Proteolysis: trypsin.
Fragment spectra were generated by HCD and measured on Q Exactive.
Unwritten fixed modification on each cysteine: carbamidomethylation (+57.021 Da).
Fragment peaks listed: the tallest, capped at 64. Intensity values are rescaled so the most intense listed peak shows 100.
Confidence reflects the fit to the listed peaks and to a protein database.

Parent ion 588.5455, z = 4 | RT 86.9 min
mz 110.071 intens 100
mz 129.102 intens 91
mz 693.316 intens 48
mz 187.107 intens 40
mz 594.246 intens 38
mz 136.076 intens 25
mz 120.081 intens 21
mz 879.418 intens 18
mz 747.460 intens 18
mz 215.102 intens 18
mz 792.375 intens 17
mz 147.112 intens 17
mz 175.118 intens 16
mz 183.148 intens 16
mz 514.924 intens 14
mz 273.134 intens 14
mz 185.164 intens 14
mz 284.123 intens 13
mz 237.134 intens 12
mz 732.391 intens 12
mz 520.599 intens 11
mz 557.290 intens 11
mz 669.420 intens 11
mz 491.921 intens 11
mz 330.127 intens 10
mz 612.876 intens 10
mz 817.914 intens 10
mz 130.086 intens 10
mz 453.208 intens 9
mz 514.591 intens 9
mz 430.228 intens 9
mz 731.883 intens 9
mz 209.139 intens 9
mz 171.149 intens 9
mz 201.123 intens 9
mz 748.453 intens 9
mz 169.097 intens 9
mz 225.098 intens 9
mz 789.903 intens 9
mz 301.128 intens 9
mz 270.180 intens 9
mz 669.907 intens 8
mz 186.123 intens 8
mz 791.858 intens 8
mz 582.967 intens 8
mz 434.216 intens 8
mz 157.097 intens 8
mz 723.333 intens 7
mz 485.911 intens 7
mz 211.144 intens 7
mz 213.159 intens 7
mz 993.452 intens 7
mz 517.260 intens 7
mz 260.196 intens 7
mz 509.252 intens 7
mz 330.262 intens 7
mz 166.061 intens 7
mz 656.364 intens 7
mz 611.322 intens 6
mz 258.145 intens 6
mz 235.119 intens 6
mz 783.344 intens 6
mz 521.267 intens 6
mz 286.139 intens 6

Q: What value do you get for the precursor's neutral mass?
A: From (m/z − 1.00728) × 4 we get 2350.153 Da.

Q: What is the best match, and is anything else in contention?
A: KIDVELAHSLDHNSVVCCVR
Certainty: 99%
Other candidates: -

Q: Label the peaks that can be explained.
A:
immonium H	110.07
y5	693.32
y4	594.25
y7	879.42
y6	792.38
y1	175.12
b14+++	520.60
internal HSLD	453.21
y13++	791.86
y3	434.22
y12++	723.33
y8	993.45
b11++	611.32
y13-NH3++	783.34